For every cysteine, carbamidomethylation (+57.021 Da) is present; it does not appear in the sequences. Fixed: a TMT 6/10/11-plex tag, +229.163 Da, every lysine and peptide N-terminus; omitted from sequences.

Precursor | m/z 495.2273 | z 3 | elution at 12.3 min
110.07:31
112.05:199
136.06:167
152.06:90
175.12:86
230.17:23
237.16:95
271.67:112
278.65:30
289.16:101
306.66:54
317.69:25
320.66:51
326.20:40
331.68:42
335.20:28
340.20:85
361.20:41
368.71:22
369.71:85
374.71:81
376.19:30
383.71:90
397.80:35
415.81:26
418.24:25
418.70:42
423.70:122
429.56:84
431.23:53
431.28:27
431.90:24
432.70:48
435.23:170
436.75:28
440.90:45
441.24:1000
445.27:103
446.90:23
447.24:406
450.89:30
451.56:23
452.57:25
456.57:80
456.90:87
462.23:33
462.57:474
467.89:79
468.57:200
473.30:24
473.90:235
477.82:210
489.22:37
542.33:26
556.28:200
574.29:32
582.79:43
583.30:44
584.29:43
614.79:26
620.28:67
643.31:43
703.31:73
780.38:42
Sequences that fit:
- SRS(+79.97)HSPM(+15.99)SNR - high
Mods: phosphorylation on S3 and oxidation on M7
Chemical formula: C52[13C]4H96N20[15N]O22PS
Calculated mass: 1482.6602 Da
Share of listed intensity explained: 33%
Measured neutral mass: 1482.660 Da
Order not fixed by the main ion series: S1-R2, H4-S5, P6-M7
Peak labels:
110.07:31 Imm-H
112.05:199 n/a
136.06:167 n/a
152.06:90 n/a
175.12:86 y1
230.17:23 tag ion
237.16:95 b2++
271.67:112 b3-H3PO4++
278.65:30 n/a
289.16:101 y2
306.66:54 n/a
317.69:25 n/a
320.66:51 b3++
326.20:40 n/a
331.68:42 n/a
335.20:28 n/a
340.20:85 b4-H3PO4++
361.20:41 n/a
368.71:22 n/a
369.71:85 n/a
374.71:81 n/a
376.19:30 y3
383.71:90 b5-H3PO4++
397.80:35 n/a
415.81:26 n/a
418.24:25 n/a
418.70:42 n/a
423.70:122 b5-H2O++
429.56:84 n/a
431.23:53 n/a
431.28:27 n/a
431.90:24 n/a
432.70:48 b5++
435.23:170 n/a
436.75:28 n/a
440.90:45 n/a
441.24:1000 n/a
445.27:103 n/a
446.90:23 n/a
447.24:406 n/a
450.89:30 n/a
451.56:23 n/a
452.57:25 n/a
456.57:80 n/a
456.90:87 n/a
462.23:33 n/a
462.57:474 parent-H3PO4+++
467.89:79 n/a
468.57:200 n/a
473.30:24 b2
473.90:235 parent-CH4SO+++
477.82:210 n/a
489.22:37 parent-H2O+++
542.33:26 b3-H3PO4
556.28:200 y5-CH4SO
574.29:32 n/a
582.79:43 n/a
583.30:44 n/a
584.29:43 n/a
614.79:26 n/a
620.28:67 y5
643.31:43 y6-CH4SO
703.31:73 n/a
780.38:42 y7-CH4SO

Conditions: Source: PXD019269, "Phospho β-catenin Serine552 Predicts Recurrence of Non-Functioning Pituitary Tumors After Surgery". Organism(s): Homo sapiens. SDS lysis of frozen tumour tissue, pooling per subgroup, trypsin digestion, TMT 4-plex labelling, basic pH RP fractionation into 12 fractions, TiO2 phosphopeptide enrichment; nanoLC-MS/MS on Orbitrap Fusion/Velos, HCD, data-dependent. Sample details: material: pituitary tumour tissue; clinical group: non-functioning pituitary tumour; extract: TiO2 phosphopeptide enrichment; tmt channels: non-invasive/non-recurrent (126), invasive (127, 129), recurrent (130); fraction: bRPLC fraction 6. Digest: trypsin. Fragmentation mode: HCD.